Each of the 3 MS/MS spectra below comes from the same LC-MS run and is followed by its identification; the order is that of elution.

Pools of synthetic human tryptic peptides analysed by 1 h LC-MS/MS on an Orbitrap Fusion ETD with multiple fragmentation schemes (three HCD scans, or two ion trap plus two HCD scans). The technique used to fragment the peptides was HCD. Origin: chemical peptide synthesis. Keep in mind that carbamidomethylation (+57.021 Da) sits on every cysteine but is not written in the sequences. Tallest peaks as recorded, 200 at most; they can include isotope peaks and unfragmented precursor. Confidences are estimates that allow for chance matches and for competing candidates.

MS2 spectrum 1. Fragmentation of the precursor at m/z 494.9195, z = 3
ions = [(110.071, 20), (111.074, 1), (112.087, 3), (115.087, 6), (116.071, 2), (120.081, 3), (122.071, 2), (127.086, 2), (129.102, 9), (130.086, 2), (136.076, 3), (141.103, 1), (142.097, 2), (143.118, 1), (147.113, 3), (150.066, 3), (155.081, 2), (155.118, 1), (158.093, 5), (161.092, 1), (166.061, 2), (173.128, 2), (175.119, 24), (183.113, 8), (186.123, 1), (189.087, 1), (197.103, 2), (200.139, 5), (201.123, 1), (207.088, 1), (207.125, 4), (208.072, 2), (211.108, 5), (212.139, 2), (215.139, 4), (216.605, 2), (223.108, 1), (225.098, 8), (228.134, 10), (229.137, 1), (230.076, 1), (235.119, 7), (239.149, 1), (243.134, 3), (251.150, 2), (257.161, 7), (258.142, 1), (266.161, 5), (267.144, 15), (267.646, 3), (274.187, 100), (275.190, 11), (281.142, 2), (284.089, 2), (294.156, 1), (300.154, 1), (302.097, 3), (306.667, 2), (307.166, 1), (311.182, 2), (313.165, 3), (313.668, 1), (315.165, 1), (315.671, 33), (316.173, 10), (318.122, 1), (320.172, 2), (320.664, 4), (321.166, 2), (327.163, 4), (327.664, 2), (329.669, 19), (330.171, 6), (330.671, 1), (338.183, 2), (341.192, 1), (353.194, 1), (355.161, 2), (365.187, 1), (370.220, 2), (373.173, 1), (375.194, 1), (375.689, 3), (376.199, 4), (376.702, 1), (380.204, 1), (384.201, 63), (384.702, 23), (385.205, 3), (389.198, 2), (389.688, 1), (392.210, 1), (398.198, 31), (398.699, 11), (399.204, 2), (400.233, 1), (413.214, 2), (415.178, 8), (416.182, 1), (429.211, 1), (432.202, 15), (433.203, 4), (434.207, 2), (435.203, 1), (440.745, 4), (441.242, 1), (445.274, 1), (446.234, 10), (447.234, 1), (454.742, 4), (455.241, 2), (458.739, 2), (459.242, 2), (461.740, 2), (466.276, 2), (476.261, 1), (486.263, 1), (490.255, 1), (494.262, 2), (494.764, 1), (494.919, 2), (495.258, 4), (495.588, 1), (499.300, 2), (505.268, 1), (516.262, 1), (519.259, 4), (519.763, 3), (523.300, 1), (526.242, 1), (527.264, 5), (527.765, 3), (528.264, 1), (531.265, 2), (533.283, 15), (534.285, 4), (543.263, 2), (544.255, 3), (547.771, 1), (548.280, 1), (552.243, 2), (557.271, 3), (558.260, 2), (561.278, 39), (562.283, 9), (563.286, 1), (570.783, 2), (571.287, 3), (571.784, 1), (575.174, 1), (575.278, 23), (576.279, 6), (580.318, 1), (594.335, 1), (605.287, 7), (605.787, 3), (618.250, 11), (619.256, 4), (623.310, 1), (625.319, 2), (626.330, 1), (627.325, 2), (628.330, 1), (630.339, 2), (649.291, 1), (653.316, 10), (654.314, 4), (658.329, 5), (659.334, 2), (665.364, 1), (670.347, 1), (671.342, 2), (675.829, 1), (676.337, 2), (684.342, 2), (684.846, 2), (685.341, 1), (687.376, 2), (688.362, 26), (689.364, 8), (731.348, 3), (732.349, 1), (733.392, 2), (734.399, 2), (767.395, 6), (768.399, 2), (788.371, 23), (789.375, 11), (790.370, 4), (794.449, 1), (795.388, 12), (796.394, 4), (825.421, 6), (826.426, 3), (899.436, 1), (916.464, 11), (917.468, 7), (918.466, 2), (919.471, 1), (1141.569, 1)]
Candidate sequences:
1. GPRSYPHLEGDVR 99%
Elemental formula: C64H99N21O20
Intensity explained: 51%
Order not shown by the fragments: G1-P2, S4-Y5
Peak identities: y(1) at 175.119; y(2) at 274.187; y(4) at 446.234; y(5) at 575.278; y(6) at 688.362; y(7) at 825.421; y(7)(2+) at 413.214; y(8)(2+) at 461.740; b(2) at 155.081; b(3) at 311.182; b(5) at 561.278; b(5)(2+) at 281.142; b(6) at 658.329; b(6)(2+) at 329.669; b(7) at 795.388; b(7)(2+) at 398.198; b(8)(2+) at 454.742; b(9)(2+) at 519.259; b(10)(2+) at 547.771; b(11)(2+) at 605.287; y(1)-17 at 158.093; y(2)-17 at 257.161; y(4)-17 at 429.211; y(5)-18 at 557.271; y(6)-18 at 670.347; y(6)-17 at 671.342; b(3)-17 at 294.156; b(4)-18 at 380.204; b(5)-17 at 544.255; b(6)-18(2+) at 320.664; b(7)-17(2+) at 389.688; a(2) at 127.086; a(5) at 533.283; a(6) at 630.339; a(7) at 767.395; parent(3+) at 494.919; int(PH-28) at 207.125; int(LE-28) at 215.139; int(PH) at 235.119; int(LE) at 243.134; int(HL) at 251.150; int(EGD-18) at 284.089; int(LEG) at 300.154; int(EGD) at 302.097; int(PRS) at 341.192; int(PHLEGD) at 649.291; immonium H at 110.071; immonium R-17 at 112.087; immonium Y at 136.076; immonium H 13C at 111.074; y(2) 13C at 275.190; b(6)-18(2+) 13C at 321.166; b(6)(2+) 13C at 330.171; b(6)(2+) 13C2 at 330.671; b(7)(2+) 13C at 398.699; b(7)(2+) 13C2 at 399.204; y(4) 13C at 447.234; b(8)(2+) 13C at 455.241; parent(3+) 13C at 495.258; parent(3+) 13C2 at 495.588; b(9)(2+) 13C at 519.763; a(5) 13C at 534.285; b(5) 13C at 562.283; b(5) 13C2 at 563.286; y(5) 13C at 576.279; b(11)(2+) 13C at 605.787; b(6) 13C at 659.334; y(6) 13C at 689.364; a(7) 13C at 768.399; b(7) 13C at 796.394; y(7) 13C at 826.426

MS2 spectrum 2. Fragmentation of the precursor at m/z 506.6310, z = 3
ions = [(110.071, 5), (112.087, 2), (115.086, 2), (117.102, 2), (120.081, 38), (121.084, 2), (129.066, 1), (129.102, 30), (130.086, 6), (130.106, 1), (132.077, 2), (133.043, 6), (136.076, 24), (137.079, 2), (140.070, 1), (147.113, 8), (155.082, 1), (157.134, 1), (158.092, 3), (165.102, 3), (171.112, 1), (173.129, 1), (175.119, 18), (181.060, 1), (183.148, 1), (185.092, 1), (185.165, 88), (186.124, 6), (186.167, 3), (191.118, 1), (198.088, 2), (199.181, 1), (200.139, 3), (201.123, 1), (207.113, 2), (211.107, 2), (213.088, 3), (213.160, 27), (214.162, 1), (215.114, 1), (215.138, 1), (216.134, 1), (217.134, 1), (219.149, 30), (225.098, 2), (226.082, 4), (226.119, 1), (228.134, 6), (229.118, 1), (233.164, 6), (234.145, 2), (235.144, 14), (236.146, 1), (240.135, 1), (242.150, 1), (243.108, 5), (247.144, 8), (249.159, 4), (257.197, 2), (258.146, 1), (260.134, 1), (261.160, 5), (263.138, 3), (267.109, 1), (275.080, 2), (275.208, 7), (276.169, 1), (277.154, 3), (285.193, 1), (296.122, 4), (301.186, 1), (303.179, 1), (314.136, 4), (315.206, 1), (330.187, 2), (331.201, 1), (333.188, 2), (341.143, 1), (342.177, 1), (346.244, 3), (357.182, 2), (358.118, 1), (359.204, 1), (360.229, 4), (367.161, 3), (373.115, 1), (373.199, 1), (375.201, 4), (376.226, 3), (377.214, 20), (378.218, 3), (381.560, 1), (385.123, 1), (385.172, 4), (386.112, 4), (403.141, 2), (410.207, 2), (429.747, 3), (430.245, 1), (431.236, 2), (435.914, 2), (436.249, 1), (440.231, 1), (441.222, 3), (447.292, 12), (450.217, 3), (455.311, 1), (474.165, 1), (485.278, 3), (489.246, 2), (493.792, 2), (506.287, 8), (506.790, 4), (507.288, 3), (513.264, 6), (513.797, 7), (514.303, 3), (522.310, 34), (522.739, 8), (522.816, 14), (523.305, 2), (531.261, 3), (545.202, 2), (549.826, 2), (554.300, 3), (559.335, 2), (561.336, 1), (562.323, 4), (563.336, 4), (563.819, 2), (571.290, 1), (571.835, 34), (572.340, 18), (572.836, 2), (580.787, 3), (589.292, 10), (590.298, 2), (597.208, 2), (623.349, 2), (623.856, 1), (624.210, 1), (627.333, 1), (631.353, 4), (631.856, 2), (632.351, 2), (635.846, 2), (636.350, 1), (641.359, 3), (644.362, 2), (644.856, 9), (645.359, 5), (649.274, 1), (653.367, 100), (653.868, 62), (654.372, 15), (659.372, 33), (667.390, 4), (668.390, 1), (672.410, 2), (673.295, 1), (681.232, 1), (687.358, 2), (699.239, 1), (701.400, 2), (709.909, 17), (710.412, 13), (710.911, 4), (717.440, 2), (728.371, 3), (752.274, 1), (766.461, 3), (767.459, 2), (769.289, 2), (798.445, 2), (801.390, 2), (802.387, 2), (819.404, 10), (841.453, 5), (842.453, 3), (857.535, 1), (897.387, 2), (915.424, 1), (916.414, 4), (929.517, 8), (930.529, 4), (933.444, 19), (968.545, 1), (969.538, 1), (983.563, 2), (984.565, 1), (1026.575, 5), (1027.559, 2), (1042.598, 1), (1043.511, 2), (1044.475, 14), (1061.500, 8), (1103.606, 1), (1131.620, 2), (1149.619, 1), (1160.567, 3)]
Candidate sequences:
1. VIYVGKIRPDTTR 99%
Elemental formula: C68H116N20O19
Intensity explained: 50%
Order not shown by the fragments: V4-G5, P9-D10
Peak identities: y(1) at 175.119; y(2) at 276.169; y(3) at 377.214; y(5) at 589.292; y(6)(2+) at 373.199; y(7)(2+) at 429.747; y(8)(2+) at 493.792; y(10)(2+) at 571.835; y(10)(3+) at 381.560; y(11)(2+) at 653.367; y(11)(3+) at 435.914; y(12)(2+) at 709.909; b(2) at 213.160; b(3) at 376.226; y(1)-17 at 158.092; y(3)-18 at 359.204; y(6)-17 at 728.371; y(7)-17 at 841.453; y(8)-17(2+) at 485.278; y(9)-17 at 1026.575; y(11)-18(2+) at 644.362; y(11)-17(2+) at 644.856; y(12)-17(2+) at 701.400; a(2) at 185.165; int(PD-28) at 185.092; int(GK) at 186.124; int(PD) at 213.088; int(YV-28) at 235.144; int(IY-28) at 249.159; int(YV) at 263.138; int(IY) at 277.154; int(VGK) at 285.193; int(PDT-18) at 296.122; int(PDT) at 314.136; int(GKIR) at 455.311; immonium R-17 at 112.087; immonium Y at 136.076; immonium Y 13C at 137.079; a(2) 13C at 186.167; b(2) 13C at 214.162; int(YV-28) 13C at 236.146; y(3) 13C at 378.218; y(7)(2+) 13C at 430.245; y(11)(3+) 13C at 436.249; y(10)(2+) 13C at 572.340; y(5) 13C at 590.298; y(11)-17(2+) 13C at 645.359; y(11)(2+) 13C at 653.868; y(11)(2+) 13C2 at 654.372; y(12)(2+) 13C at 710.412; y(12)(2+) 13C2 at 710.911; y(7)-17 13C at 842.453
Probably mixed in: VIFVQNCPDTAKK (3+, m/z 507.27): y(1) at 147.113; y(2) at 275.208; y(3) at 346.244; b(3) at 360.229; y(4) at 447.292; y(5) at 562.323; y(6) at 659.372; y(7) at 819.404; y(8) at 933.444; y(9) at 1061.500; y(10) at 1160.567

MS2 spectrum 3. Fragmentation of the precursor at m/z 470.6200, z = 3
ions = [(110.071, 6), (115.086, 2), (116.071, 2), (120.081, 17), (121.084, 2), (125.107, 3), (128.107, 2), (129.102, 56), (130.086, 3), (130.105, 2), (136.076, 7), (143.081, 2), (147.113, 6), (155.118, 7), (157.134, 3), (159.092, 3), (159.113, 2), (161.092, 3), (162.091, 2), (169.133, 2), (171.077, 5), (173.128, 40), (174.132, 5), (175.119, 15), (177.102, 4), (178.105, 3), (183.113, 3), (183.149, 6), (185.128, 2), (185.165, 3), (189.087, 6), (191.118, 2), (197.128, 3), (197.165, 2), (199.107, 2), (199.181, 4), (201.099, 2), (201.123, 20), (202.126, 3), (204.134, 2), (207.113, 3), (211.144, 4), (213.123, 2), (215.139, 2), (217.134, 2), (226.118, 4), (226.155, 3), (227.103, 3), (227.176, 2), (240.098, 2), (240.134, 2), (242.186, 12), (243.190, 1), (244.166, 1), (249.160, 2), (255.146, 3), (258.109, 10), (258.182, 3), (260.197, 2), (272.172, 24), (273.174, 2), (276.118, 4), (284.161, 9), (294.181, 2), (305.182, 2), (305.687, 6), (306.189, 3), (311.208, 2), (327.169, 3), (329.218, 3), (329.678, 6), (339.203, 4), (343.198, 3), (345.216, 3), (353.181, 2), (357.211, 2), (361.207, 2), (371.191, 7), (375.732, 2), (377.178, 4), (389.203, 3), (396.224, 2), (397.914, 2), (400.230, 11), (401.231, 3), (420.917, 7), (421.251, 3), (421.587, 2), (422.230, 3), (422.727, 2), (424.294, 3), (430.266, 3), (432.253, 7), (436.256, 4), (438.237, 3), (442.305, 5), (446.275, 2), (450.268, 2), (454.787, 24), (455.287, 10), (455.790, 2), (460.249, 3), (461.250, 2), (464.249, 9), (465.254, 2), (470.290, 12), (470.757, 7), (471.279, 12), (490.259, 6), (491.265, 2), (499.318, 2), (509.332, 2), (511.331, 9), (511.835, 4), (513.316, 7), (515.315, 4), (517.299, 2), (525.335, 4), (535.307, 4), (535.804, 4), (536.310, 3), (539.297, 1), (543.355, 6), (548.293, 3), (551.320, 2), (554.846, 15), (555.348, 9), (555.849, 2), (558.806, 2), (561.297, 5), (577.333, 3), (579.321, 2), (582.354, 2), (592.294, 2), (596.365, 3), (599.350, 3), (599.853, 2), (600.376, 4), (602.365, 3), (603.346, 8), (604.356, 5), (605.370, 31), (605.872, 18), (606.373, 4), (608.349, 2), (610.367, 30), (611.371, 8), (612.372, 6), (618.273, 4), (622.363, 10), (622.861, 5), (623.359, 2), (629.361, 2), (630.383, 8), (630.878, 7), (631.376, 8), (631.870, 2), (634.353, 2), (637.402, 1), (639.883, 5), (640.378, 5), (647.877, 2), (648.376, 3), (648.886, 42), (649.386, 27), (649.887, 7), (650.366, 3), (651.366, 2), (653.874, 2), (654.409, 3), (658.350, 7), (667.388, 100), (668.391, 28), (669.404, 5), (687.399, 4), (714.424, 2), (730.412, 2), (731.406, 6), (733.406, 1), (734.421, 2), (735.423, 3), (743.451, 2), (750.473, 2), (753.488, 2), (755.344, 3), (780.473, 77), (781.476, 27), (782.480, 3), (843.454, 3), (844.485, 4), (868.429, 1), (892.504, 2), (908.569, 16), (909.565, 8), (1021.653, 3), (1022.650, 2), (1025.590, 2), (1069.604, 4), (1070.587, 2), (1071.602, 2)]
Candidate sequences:
1. LSTSLKLGPLQPR 99%
Elemental formula: C63H112N18O18
Intensity explained: 61%
Order not shown by the fragments: none
Peak identities: y(1) at 175.119; y(2) at 272.172; y(3) at 400.230; y(4) at 513.316; y(5) at 610.367; y(5)(2+) at 305.687; y(6) at 667.388; y(7) at 780.473; y(8) at 908.569; y(8)(2+) at 454.787; y(9) at 1021.653; y(9)(2+) at 511.331; y(10)(2+) at 554.846; y(11)(2+) at 605.370; y(12)(2+) at 648.886; b(2) at 201.123; b(4) at 389.203; b(6) at 630.383; y(2)-17 at 255.146; y(6)-17 at 650.366; y(8)-17(2+) at 446.275; y(11)-18(2+) at 596.365; y(12)-18(2+) at 639.883; b(2)-18 at 183.113; b(3)-18 at 284.161; b(4)-18 at 371.191; a(2) at 173.128; a(4) at 361.207; int(ST-28) at 161.092; int(ST-18) at 171.077; int(PL-28) at 183.149; int(ST) at 189.087; int(PL) at 211.144; int(QP) at 226.118; int(LK) at 242.186; int(STS-18) at 258.109; int(STS) at 276.118; int(SLK-18) at 311.208; int(SLK) at 329.218; int(PLQ) at 339.203; int(GPLQ) at 396.224; int(TSLK) at 430.266; int(PLQP) at 436.256; int(SLKL) at 442.305; a(2) 13C at 174.132; b(2) 13C at 202.126; int(LK) 13C at 243.190; y(2) 13C at 273.174; y(5)(2+) 13C at 306.189; y(3) 13C at 401.231; y(8)(2+) 13C at 455.287; y(8)(2+) 13C2 at 455.790; y(9)(2+) 13C at 511.835; y(10)(2+) 13C at 555.348; y(10)(2+) 13C2 at 555.849; y(11)(2+) 13C at 605.872; y(11)(2+) 13C2 at 606.373; y(5) 13C at 611.371; y(5) 13C2 at 612.372; y(12)(2+) 13C at 649.386; y(12)(2+) 13C2 at 649.887; y(6)-17 13C at 651.366; y(6) 13C at 668.391; y(7) 13C at 781.476; y(7) 13C2 at 782.480; y(8) 13C at 909.565; y(9) 13C at 1022.650